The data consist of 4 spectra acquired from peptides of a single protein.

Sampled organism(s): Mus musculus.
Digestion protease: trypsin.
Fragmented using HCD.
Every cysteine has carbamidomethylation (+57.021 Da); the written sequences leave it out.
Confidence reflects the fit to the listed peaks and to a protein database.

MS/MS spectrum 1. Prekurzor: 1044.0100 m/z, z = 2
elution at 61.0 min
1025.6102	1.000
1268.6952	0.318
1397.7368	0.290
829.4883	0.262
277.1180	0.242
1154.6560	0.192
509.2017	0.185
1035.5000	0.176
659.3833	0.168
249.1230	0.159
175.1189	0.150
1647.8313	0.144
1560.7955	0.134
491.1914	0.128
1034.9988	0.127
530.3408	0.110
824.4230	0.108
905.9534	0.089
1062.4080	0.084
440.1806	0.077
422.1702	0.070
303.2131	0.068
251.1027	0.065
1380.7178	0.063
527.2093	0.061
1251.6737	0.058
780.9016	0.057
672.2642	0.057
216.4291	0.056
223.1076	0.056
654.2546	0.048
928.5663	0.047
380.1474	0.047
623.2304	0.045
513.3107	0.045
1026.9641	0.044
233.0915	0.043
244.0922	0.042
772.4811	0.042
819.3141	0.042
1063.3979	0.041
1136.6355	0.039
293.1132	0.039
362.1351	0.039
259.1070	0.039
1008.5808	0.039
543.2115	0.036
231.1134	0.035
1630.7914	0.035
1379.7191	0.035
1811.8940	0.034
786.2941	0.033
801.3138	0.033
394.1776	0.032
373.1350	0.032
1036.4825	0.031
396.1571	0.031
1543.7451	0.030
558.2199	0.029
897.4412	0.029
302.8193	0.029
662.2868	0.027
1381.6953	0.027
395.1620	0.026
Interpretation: EFYSYENEPVGIENLKR (prob. 99%)
Fragment matches: 175.1189: y1+, 303.2131: y2+, 530.3408: y4+, 659.3833: y5+, 829.4883: y7+, 928.5663: y8+, 1025.6102: y9+, 513.3107: y9++, 1154.6560: y10+, 1268.6952: y11+, 1397.7368: y12+, 1560.7955: y13+, 780.9016: y13++, 1647.8313: y14+, 824.4230: y14++, 905.9534: y15++, 277.1180: b2+, 440.1806: b3+, 527.2093: b4+, 819.3141: b6+, 1062.4080: b8+, 1008.5808: y9-NH3+, 1136.6355: y10-H2O+, 1251.6737: y11-NH3+, 1379.7191: y12-H2O+, 1380.7178: y12-NH3+, 1630.7914: y14-NH3+, 897.4412: y15-NH3++, 259.1070: b2-H2O+, 422.1702: b3-H2O+, 509.2017: b4-H2O+, 672.2642: b5-H2O+, 801.3138: b6-H2O+, 249.1230: a2+, 1034.9988: prec-H2O++, 1035.5000: prec-NH3++, 223.1076: int YS-CO, 233.0915: int YS-H2O, 244.0922: int EN, 251.1027: int YS, 293.1132: int YE, 362.1351: int SYE-H2O, 373.1350: int ENE, 380.1474: int SYE, 543.2115: int YSYE

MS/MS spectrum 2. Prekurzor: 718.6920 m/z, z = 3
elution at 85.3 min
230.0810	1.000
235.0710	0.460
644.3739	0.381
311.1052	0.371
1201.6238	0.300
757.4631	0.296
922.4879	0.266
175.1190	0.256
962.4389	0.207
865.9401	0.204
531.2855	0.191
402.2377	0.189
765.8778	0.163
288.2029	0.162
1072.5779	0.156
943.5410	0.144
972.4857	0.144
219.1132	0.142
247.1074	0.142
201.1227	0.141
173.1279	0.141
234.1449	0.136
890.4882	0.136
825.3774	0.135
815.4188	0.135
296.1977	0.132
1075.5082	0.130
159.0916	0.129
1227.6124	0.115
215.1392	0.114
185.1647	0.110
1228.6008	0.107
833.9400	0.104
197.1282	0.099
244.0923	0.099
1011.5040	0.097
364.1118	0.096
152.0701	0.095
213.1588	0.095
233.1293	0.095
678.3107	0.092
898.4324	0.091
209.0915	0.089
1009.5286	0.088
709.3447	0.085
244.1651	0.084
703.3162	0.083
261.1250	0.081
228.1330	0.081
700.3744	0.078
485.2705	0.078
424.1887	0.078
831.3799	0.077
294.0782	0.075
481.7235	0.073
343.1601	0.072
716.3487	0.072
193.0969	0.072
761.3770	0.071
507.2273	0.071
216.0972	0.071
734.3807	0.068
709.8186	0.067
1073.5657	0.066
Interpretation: YM[Oxidation]LTVVQDILHFEM[Oxidation]PASK (prob. 99%)
Fragment matches: 234.1449: y2+, 402.2377: y4+, 678.3107: y6+, 825.3774: y7+, 962.4389: y8+, 481.7235: y8++, 1075.5082: y9+, 716.3487: y12++, 765.8778: y13++, 815.4188: y14++, 865.9401: y15++, 922.4879: y16++, 311.1052: b2+, 424.1887: b3+, 485.2705: y5-CH4SO+, 761.3770: y7-CH4SO+, 833.9400: y15-CH4SO++, 890.4882: y16-CH4SO++, 247.1074: b2-CH4SO+, 507.2273: b4-H2O+, 343.1601: int VQD

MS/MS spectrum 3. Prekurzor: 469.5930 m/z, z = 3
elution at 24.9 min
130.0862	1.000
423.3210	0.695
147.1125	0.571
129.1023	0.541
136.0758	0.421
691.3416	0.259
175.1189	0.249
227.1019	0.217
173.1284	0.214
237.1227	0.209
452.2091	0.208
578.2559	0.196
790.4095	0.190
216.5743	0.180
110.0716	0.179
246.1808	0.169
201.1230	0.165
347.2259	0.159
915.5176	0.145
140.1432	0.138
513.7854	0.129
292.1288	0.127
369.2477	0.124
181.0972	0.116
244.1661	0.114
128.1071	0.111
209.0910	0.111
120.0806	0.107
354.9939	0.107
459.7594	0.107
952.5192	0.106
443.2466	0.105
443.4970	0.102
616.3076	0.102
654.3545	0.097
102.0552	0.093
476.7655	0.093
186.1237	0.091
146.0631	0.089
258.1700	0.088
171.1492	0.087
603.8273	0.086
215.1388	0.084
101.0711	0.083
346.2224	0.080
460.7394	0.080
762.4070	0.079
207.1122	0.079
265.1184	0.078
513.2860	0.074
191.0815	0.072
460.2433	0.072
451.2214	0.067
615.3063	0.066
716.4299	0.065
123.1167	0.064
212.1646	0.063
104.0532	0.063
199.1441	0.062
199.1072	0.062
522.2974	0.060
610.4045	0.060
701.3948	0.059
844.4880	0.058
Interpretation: VTYQAQQDKVVK (prob. 99%)
Fragment matches: 147.1125: y1+, 246.1808: y2+, 173.1284: y3++, 716.4299: y6+, 844.4880: y7+, 915.5176: y8+, 522.2974: y9++, 603.8273: y10++, 654.3545: y11++, 201.1230: b2+, 691.3416: b6+, 129.1023: y1-H2O+, 130.0862: y1-NH3+, 513.2860: y9-H2O++, 513.7854: y9-NH3++, 101.0711: immonium Q, 136.0758: immonium Y

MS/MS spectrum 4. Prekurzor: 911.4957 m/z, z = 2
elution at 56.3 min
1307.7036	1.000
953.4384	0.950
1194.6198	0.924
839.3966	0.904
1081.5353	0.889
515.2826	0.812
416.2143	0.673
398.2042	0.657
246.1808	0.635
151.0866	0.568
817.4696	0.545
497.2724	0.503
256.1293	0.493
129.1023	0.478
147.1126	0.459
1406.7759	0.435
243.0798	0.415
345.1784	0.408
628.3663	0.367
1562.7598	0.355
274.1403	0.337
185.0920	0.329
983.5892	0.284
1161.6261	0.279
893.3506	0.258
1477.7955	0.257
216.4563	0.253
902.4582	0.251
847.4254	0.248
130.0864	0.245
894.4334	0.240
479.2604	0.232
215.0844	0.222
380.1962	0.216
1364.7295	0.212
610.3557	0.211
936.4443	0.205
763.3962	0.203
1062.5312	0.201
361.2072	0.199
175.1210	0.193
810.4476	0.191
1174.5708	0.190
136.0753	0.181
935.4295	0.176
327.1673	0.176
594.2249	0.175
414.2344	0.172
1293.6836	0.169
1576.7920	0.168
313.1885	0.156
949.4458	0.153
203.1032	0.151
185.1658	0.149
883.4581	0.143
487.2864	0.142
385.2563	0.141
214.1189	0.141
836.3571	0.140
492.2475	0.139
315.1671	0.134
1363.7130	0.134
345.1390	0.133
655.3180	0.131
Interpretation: TTAAAVILKNPSYMDVK (prob. 99%)
Fragment matches: 147.1126: y1+, 246.1808: y2+, 361.2072: y3+, 492.2475: y4+, 655.3180: y5+, 839.3966: y7+, 953.4384: y8+, 1081.5353: y9+, 1194.6198: y10+, 1307.7036: y11+, 1406.7759: y12+, 1477.7955: y13+, 810.4476: y15++, 203.1032: b2+, 274.1403: b3+, 345.1784: b4+, 416.2143: b5+, 515.2826: b6+, 628.3663: b7+, 983.5892: b10+, 1576.7920: b15+, 129.1023: y1-H2O+, 130.0864: y1-NH3+, 935.4295: y8-H2O+, 185.0920: b2-H2O+, 256.1293: b3-H2O+, 327.1673: b4-H2O+, 398.2042: b5-H2O+, 497.2724: b6-H2O+, 610.3557: b7-H2O+, 487.2864: a6+, 214.1189: int AAA, 313.1885: int AAAV, 315.1671: int TAAA, 594.2249: int PSYMD, 136.0753: immonium Y

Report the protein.
Microsomal triglyceride transfer protein large subunit (Mttp, O08601).

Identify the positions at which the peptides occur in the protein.
EFYSYENEPVGIENLKR (134-150), VTYQAQQDKVVK (176-187), TTAAAVILKNPSYMDVK (541-557), YMLTVVQDILHFEMPASK (573-590).

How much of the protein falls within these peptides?
7% of the protein: 64 of 894 residues.